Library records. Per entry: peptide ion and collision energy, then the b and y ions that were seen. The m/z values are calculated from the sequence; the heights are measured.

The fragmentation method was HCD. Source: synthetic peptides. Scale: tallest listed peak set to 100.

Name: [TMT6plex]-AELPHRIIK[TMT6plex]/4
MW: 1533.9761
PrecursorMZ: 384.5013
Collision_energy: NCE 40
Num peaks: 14
299.206 2 y_5^3
301.207 72 b_1
331.557 1 y_6^3
376.276 27 y_1
379.776 9 y_4^2
430.250 100 b_2
448.306 33 y_5^2
467.277 2 b_6^2
489.360 15 y_2
496.832 29 y_6^2
543.334 14 b_3
553.374 1 y_7^2
602.444 19 y_3
758.545 1 y_4

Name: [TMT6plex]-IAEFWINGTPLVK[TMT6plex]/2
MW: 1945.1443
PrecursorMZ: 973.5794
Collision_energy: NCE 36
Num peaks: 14
343.254 45 b_1
376.276 100 y_1
414.291 30 b_2
475.344 31 y_2
543.334 72 b_3
588.428 6 y_3
685.481 86 y_4
690.402 66 b_4
786.529 9 y_5
843.550 60 y_6
876.482 55 b_5
957.593 10 y_7
989.566 33 b_6
1261.678 6 b_9

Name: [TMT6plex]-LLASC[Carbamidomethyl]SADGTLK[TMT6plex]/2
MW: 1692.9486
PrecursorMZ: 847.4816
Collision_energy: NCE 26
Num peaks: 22
343.254 57 b_1
376.276 44 y_1
456.338 52 b_2
489.360 12 y_2
527.375 38 b_3
590.407 5 y_3
614.407 17 b_4
647.429 100 y_4
676.358 2 y_11^2
762.456 15 y_5
774.438 11 b_5
861.470 9 b_6
920.525 14 y_7
932.507 9 b_7
1047.534 76 b_8
1080.556 12 y_8
1104.556 2 b_9
1167.588 30 y_9
1205.603 10 b_10
1238.625 38 y_10
1318.687 15 b_11
1351.709 36 y_11

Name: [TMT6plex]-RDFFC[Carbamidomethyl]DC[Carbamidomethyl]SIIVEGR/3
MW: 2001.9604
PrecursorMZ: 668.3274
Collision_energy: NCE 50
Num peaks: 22
175.119 90 y_1
193.639 23 b_1^2
232.140 100 y_2
251.153 77 b_2^2
324.687 11 b_3^2
361.183 12 y_3
386.271 18 b_1
398.221 10 b_4^2
460.251 30 y_4
478.237 11 b_5^2
501.298 17 b_2
535.750 75 b_6^2
573.336 37 y_5
604.774 3 y_10^2
615.765 8 b_7^2
648.367 9 b_3
686.420 8 y_6
773.452 9 y_7
795.435 7 b_4
933.482 7 y_8
955.466 3 b_5
1070.493 17 b_6

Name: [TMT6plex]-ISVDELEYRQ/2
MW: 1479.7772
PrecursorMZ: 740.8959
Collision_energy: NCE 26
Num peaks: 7
343.254 33 b_1
466.241 100 y_3
644.382 67 b_4
667.861 100 b_9^2
837.410 67 y_6
1015.551 67 b_7
1138.537 33 y_9

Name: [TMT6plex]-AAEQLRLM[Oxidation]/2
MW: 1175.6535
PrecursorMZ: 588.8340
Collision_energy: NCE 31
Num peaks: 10
166.053 17 y_1
279.137 33 y_2
301.207 33 b_1
372.244 17 b_2
449.769 100 b_6^2
501.287 33 b_3
506.311 33 b_7^2
629.346 33 b_4
742.430 17 b_5
805.424 17 y_6

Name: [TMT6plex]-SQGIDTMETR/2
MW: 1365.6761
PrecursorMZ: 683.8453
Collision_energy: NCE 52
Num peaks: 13
175.119 100 y_1
276.167 96 y_2
317.202 48 b_1
405.209 4 y_3
445.261 38 b_2
502.282 73 b_3
536.250 5 y_4
615.366 15 b_4
637.297 25 y_5
730.393 62 b_5
752.324 3 y_6
831.441 8 b_6
922.430 2 y_8

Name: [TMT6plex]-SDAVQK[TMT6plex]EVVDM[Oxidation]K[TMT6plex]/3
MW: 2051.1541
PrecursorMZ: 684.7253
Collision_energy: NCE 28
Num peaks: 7
432.229 33 b_2
523.311 33 y_2
608.851 33 b_7^2
658.385 50 b_8^2
707.919 33 b_9^2
765.432 100 b_10^2
810.973 17 y_10^2

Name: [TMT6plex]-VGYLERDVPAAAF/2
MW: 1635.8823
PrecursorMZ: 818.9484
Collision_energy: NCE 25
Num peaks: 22
166.086 3 y_1
237.123 4 y_2
329.239 18 b_1
386.260 4 b_2
474.279 2 b_6^2
476.250 26 y_5
531.793 37 b_7^2
549.323 4 b_3
575.319 17 y_6
581.327 17 b_8^2
629.853 6 b_9^2
662.407 3 b_4
665.372 18 b_10^2
700.890 49 b_11^2
736.409 100 b_12^2
791.450 13 b_5
846.447 8 y_8
975.489 2 y_9
1062.578 11 b_7
1088.573 3 y_10
1161.646 13 b_8
1308.658 9 y_12

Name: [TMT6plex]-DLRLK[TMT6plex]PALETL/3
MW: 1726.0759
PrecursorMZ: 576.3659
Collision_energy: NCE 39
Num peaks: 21
132.102 30 y_1
233.150 39 y_2
307.695 13 b_3^2
345.197 100 b_1
362.192 1 y_3
364.237 2 b_4^2
458.281 5 b_2
542.866 12 b_5^2
557.358 2 y_8^2
591.392 7 b_6^2
614.382 2 b_3
626.911 23 b_7^2
635.408 18 y_9^2
643.366 4 y_6
683.453 18 b_8^2
691.950 55 y_10^2
727.466 4 b_4
747.974 20 b_9^2
798.498 3 b_10^2
1000.624 1 y_7
1113.708 1 y_8

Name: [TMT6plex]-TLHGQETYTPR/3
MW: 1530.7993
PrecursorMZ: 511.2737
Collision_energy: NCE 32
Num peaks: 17
175.119 28 y_1
272.172 13 y_2
291.184 82 b_3^2
319.695 46 b_4^2
331.218 16 b_1
373.219 23 y_3
383.724 69 b_5^2
444.302 100 b_2
448.245 64 b_6^2
498.769 17 b_7^2
536.283 34 y_4
544.760 15 y_9^2
581.361 55 b_3
637.330 73 y_5
766.373 87 y_6
894.432 24 y_7
951.453 58 y_8

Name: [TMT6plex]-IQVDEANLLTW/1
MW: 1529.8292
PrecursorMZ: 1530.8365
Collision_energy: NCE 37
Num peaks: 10
306.145 2 y_2
343.254 44 b_1
471.313 71 b_2
570.381 22 b_3
685.408 100 b_4
814.451 63 b_5
885.488 42 b_6
999.531 98 b_7
1112.615 30 b_8
1225.699 8 b_9